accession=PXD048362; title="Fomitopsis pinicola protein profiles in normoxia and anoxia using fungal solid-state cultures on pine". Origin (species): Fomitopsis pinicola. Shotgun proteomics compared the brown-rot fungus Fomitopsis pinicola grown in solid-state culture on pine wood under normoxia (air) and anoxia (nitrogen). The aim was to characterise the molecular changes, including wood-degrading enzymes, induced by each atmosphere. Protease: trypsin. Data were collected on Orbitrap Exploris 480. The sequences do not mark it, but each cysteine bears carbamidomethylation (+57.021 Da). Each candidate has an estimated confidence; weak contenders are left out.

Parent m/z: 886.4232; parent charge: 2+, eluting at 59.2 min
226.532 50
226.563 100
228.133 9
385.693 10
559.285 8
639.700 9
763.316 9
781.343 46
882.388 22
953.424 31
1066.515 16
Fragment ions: 228.133 -> b3 | 763.316 -> y7-H2O | 781.343 -> y7 | 882.388 -> y8 | 953.424 -> y9 | 1066.515 -> y10
Candidate: IGGVESYIATPSGDYDK
Probability correct: 0.90
Alternatives: none found
Theoretical neutral mass: 1770.8312 Da
Precursor mass error: +0.4 ppm
Bond coverage: 5 of 16
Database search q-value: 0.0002
Source protein: Dienelactone hydrolase domain-containing protein (FOMPIDRAFT_1023529, S8FHW2)
Protein positions: 24-40
Observed mass: 1770.832 Da